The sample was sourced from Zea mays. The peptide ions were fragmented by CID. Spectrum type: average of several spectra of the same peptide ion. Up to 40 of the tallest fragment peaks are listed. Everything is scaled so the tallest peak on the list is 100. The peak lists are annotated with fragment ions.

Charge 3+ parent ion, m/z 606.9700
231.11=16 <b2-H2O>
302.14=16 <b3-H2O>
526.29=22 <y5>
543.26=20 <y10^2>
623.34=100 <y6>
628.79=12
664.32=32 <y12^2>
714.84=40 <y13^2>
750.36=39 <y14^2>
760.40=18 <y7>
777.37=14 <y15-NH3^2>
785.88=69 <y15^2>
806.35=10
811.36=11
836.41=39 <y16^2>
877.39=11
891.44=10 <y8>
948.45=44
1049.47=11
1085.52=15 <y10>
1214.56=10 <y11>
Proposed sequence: FTAATLEHGMHPPNAPK
Conf.: secure
Other candidates: nothing close
Mods: none
Matched intensity: 82%
Source protein: Phosphoenolpyruvate carboxylase 2 (PEP4, P51059)
Position in protein: 690-706
Organism: Zea mays
Residues whose order the peaks leave open: H8-G9, P13-K17